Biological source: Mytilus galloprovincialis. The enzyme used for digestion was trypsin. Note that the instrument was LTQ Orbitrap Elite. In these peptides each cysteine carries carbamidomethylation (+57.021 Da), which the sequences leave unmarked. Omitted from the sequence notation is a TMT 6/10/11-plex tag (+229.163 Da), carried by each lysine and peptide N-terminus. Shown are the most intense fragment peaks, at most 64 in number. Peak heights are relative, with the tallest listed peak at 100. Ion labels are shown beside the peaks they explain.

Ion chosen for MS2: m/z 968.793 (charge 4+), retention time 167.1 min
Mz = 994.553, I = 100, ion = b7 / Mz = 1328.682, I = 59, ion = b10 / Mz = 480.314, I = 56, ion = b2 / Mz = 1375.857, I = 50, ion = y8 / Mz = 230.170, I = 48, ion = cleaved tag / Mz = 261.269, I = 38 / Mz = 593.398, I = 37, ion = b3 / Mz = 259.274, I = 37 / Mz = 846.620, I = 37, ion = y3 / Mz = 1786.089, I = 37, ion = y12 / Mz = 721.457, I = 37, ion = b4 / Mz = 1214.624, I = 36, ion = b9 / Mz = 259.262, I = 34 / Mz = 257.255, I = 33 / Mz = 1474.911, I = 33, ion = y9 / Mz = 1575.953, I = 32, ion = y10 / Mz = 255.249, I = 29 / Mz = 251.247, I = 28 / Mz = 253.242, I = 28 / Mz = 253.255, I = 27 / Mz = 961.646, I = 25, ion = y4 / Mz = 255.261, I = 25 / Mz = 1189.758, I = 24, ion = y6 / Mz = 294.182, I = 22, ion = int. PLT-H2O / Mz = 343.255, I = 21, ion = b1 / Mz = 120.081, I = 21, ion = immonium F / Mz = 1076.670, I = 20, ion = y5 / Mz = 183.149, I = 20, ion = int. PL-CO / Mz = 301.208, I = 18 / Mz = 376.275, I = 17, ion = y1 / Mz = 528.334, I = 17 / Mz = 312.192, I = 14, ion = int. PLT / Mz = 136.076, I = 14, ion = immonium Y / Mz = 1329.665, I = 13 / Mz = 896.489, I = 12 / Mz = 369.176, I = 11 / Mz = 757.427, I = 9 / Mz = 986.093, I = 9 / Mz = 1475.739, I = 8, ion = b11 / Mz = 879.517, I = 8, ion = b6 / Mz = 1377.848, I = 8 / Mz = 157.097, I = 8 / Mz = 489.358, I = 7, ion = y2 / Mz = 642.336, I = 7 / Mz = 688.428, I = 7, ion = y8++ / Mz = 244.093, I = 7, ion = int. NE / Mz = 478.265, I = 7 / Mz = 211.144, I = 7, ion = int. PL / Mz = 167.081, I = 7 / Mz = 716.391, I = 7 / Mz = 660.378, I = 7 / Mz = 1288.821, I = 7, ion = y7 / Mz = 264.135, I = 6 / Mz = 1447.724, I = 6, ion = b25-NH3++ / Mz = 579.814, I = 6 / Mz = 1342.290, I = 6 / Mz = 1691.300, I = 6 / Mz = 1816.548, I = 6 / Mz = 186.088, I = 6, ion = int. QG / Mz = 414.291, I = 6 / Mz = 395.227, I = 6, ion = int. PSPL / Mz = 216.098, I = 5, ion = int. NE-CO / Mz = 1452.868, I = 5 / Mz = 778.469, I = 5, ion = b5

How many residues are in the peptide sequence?
29 residues long.

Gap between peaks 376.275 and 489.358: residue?
A residue mass of 113.084, that of leucine or isoleucine (L/I), matches the observed gap of 113.083.

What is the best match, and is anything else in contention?
#1 LHLQGTDYGNFLANEPSPLTVSVIDDKLK	firm

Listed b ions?
b1, b2, b3, b4, b5, b6, b7, b9, b10 and b11.